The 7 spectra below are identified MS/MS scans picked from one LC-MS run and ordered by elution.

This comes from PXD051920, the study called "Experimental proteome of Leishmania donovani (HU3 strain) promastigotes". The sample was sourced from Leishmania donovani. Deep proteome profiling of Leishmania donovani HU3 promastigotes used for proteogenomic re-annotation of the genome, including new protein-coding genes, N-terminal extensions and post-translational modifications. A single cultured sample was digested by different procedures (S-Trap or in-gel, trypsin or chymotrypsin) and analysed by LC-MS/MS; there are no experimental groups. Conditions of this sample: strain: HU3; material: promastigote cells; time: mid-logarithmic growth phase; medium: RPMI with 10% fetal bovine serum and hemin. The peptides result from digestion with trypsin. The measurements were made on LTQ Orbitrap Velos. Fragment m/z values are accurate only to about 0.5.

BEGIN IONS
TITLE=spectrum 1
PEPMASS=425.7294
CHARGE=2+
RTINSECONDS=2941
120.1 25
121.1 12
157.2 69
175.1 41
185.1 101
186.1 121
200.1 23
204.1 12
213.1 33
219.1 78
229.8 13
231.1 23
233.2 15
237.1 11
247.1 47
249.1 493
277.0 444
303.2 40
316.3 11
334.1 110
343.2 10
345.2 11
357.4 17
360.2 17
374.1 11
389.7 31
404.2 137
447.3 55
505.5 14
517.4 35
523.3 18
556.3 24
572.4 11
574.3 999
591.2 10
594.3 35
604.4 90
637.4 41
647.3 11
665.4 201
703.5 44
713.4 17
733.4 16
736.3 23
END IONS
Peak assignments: y1 175.1, y2 303.2, y3 404.2, y4 517.4, y5 574.3, y6 703.5, b2 277.0, b3 334.1, b4 447.3, y1-H2O 157.2, y5-H2O 556.3, a2 249.1
First choice: FEGITQR [near certain, 99%]
Calculated monoisotopic mass: 849.4345 Da | Neutral mass: 849.444 Da | Order not shown by the fragments: none

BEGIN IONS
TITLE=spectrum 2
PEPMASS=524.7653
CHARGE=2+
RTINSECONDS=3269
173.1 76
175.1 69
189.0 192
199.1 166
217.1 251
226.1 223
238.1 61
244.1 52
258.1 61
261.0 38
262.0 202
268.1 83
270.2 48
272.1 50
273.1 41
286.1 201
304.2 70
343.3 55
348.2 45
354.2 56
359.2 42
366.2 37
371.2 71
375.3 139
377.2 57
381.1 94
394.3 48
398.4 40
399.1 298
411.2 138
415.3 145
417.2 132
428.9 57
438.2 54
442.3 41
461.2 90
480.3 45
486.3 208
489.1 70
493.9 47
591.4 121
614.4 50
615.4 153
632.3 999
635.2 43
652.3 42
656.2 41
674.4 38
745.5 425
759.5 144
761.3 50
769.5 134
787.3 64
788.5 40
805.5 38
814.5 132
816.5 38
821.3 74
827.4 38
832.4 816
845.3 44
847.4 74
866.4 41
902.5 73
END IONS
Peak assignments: y2 262.0, y3 375.3, y5 632.3, y6 745.5, y7 832.4, b2 217.1, b3 304.2, b4 417.2, b6 674.4, b7 787.3, b8 902.5, y4-H2O 486.3, y5-H2O 614.4, y5-NH3 615.4, y7-H2O 814.5, b2-H2O 199.1, b3-H2O 286.1, b4-H2O 399.1, a2 189.0, b7 13C 788.5
First choice: DTSIQEIDK [near certain, 99%]
Calculated monoisotopic mass: 1047.5084 Da | Neutral mass: 1047.516 Da | Order not shown by the fragments: D1-T2, Q5-E6

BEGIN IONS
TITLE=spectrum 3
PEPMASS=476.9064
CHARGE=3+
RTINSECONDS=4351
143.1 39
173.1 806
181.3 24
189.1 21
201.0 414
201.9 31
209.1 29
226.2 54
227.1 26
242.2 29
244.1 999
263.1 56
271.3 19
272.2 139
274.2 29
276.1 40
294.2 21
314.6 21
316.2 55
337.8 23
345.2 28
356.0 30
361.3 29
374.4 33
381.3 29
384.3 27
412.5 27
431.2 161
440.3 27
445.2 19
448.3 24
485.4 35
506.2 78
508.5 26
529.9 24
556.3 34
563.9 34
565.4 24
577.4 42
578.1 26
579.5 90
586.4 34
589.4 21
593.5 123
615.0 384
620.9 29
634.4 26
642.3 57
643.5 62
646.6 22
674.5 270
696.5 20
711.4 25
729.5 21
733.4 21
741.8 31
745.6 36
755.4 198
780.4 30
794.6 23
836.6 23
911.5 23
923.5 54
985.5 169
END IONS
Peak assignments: y2 244.1, y4 506.2, y5 577.4, y6 674.5, y6++ 337.8, y9++ 529.9, y10++ 579.5, y11++ 615.0, b2 201.0, b3 272.2, b7 755.4, b9 923.5, b11++ 593.5, y2-H2O 226.2, a2 173.1
First choice: SLAVHC[+57.0215]SPAFDPK [near certain, 99%]
Calculated monoisotopic mass: 1427.6867 Da | Neutral mass: 1427.697 Da | Order not shown by the fragments: S1-L2, H5-S7, F10-D11, P12-K13

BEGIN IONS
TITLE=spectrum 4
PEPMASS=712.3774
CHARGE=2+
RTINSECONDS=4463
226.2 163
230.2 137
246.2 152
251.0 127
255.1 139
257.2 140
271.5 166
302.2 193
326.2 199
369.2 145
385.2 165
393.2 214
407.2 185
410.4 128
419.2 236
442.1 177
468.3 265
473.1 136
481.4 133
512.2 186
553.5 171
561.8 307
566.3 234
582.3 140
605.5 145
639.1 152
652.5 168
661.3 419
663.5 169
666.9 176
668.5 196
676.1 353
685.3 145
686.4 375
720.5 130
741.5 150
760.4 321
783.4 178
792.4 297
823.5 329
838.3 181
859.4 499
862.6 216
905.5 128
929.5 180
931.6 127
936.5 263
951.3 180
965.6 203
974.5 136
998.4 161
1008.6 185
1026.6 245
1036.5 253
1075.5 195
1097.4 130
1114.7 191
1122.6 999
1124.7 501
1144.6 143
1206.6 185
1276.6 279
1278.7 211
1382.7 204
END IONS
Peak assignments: y6 686.4, y7 823.5, y10 1122.6, y10++ 561.8, b3 302.2, b9 965.6, b11 1206.6, y9-NH3 1008.6, b5-H2O 468.3, b7-H2O 720.5, b10-H2O 1075.5
First choice: GIMPSDHQVQIAK [near certain, 99%]
Calculated monoisotopic mass: 1422.7289 Da | Neutral mass: 1422.740 Da | Order not shown by the fragments: G1-M3, P4-D6, Q8-V9, Q10-I11, A12-K13

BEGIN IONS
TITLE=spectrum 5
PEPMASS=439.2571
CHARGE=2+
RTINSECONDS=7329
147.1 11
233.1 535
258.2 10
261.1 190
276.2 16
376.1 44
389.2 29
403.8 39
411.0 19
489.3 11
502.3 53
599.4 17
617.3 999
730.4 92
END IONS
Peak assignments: y1 147.1, y2 276.2, y3 389.2, y4 502.3, y5 617.3, y6 730.4, b2 261.1, b3 376.1, b4 489.3, y5-H2O 599.4, a2 233.1
First choice: FIDLLEK [near certain, 99%]
Calculated monoisotopic mass: 876.4957 Da | Neutral mass: 876.500 Da | Order not shown by the fragments: none

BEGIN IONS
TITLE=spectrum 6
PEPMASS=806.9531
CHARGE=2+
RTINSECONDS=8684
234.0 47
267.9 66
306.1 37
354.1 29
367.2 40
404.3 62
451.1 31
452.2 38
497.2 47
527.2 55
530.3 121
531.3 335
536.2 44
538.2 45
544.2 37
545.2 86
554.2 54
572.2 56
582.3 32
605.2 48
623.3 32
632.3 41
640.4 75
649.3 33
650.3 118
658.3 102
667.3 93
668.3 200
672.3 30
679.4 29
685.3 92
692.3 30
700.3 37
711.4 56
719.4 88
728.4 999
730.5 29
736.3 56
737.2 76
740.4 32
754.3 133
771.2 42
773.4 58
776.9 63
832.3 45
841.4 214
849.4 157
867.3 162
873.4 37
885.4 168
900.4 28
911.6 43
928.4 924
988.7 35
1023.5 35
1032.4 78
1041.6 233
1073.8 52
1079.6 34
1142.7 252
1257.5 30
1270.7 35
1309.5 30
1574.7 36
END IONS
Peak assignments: y2 234.0, y4 404.3, y7 728.4, y8 841.4, y9 928.4, y10 1041.6, y11 1142.7, y12 1270.7, b6 572.2, b7 685.3, b9 885.4, y7-NH3 711.4, y9-NH3 911.6, y10-H2O 1023.5, b3-H2O 267.9, b6-H2O 554.2, b7-H2O 667.3, b7-NH3 668.3, b8-H2O 754.3, b9-H2O 867.3, a6 544.2
First choice: GIDGQTISLPLNGISK [near certain, 99%]
Calculated monoisotopic mass: 1611.8832 Da | Neutral mass: 1611.892 Da | Order not shown by the fragments: G1-G4, P10-N12, G13-I14, S15-K16

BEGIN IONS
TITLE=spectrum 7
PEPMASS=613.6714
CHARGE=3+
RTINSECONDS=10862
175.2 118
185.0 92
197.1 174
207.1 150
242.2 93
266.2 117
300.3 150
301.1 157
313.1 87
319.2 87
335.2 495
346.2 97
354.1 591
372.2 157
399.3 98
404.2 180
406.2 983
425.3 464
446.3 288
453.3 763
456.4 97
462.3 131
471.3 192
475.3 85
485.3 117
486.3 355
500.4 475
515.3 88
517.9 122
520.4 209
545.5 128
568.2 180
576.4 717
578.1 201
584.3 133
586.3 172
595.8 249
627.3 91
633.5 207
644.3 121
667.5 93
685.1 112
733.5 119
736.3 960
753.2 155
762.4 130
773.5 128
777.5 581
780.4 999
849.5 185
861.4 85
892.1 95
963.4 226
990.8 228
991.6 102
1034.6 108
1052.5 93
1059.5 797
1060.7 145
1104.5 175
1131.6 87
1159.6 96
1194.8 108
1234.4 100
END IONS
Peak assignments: y1 175.2, y2 335.2, y3 406.2, y5 576.4, y6 736.3, y7 849.5, y7++ 425.3, y9 1059.5, y12++ 685.1, b3 372.2, b4 471.3, b5 568.2, b6 667.5, b7 780.4, b14++ 753.2, b3-H2O 354.1, b4-H2O 453.3, b7-H2O 762.4
First choice: EELVPVLPLIC[+57.0215]GLAC[+57.0215]R [near certain, 99%]
Calculated monoisotopic mass: 1837.9794 Da | Neutral mass: 1837.992 Da | Order not shown by the fragments: E1-L3, P8-L9, G12-L13